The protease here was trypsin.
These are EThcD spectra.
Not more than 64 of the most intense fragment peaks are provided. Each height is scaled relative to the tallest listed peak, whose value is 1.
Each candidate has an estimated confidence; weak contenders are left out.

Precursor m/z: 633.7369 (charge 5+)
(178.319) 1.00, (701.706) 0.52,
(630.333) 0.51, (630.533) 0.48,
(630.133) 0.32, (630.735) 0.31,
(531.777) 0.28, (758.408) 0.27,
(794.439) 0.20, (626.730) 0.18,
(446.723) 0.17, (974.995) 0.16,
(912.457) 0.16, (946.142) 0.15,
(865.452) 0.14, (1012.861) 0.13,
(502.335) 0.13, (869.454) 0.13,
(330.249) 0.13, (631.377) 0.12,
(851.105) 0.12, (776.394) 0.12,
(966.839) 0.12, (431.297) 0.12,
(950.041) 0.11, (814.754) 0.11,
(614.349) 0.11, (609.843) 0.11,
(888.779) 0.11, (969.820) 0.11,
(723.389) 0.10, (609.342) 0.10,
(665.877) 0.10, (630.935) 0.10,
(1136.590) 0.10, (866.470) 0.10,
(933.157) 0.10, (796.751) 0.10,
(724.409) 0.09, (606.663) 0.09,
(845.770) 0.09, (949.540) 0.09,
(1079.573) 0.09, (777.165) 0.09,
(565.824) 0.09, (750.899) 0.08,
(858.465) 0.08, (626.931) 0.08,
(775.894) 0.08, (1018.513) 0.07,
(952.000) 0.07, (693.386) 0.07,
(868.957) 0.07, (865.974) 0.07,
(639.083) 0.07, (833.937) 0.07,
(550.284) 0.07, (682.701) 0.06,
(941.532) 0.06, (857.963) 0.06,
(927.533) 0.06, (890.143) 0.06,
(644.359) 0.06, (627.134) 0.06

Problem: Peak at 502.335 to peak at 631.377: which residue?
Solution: The separation is 129.042, consistent with glutamate (E) at residue mass 129.043.

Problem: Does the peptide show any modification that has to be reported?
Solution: None.

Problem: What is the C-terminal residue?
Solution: Residue: lysine (K).

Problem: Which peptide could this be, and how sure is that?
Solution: KIATAEYDGLGDISTLADPSVVAHLIETHK
Estimated confidence: very strong

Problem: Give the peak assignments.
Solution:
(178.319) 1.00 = none, (701.706) 0.52 = y20^3+,
(630.333) 0.51 = p-NH3^5+, (630.533) 0.48 = p-NH3^5+ isotope,
(630.133) 0.32 = p-H2O^5+, (630.735) 0.31 = p-NH3^5+ 2nd isotope,
(531.777) 0.28 = b10^2+, (758.408) 0.27 = y22^3+,
(794.439) 0.20 = c7, (626.730) 0.18 = none,
(446.723) 0.17 = b8^2+, (974.995) 0.16 = c19^2+,
(912.457) 0.16 = z26^3+, (946.142) 0.15 = z27^3+,
(865.452) 0.14 = none, (1012.861) 0.13 = y29^3+,
(502.335) 0.13 = c5, (869.454) 0.13 = c17^2+ isotope,
(330.249) 0.13 = c3, (631.377) 0.12 = c6,
(851.105) 0.12 = y24^3+, (776.394) 0.12 = none,
(966.839) 0.12 = c28^3+, (431.297) 0.12 = c4,
(950.041) 0.11 = none, (814.754) 0.11 = c24^3+,
(614.349) 0.11 = b6, (609.843) 0.11 = z11^2+ isotope,
(888.779) 0.11 = z25^3+, (969.820) 0.11 = z28^3+,
(723.389) 0.10 = y13^2+, (609.342) 0.10 = z11^2+,
(665.877) 0.10 = y12^2+, (630.935) 0.10 = p-NH3^5+ 3rd isotope,
(1136.590) 0.10 = c11, (866.470) 0.10 = y16^2+ isotope,
(933.157) 0.10 = c27^3+, (796.751) 0.10 = y23^3+,
(724.409) 0.09 = z6, (606.663) 0.09 = y17^3+,
(845.770) 0.09 = z24^3+, (949.540) 0.09 = none,
(1079.573) 0.09 = c10, (777.165) 0.09 = none,
(565.824) 0.09 = z10^2+, (750.899) 0.08 = z14^2+,
(858.465) 0.08 = z16^2+ isotope, (626.931) 0.08 = none,
(775.894) 0.08 = none, (1018.513) 0.07 = c20^2+,
(952.000) 0.07 = none, (693.386) 0.07 = none,
(868.957) 0.07 = c17^2+, (865.974) 0.07 = y16^2+,
(639.083) 0.07 = none, (833.937) 0.07 = none,
(550.284) 0.07 = none, (682.701) 0.06 = y19^3+,
(941.532) 0.06 = none, (857.963) 0.06 = z16^2+,
(927.533) 0.06 = none, (890.143) 0.06 = c26^3+,
(644.359) 0.06 = y18^3+, (627.134) 0.06 = none

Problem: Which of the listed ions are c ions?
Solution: c3, c4, c5, c6, c7, c10, c11, c17, c19, c20, c24, c26, c27 and c28.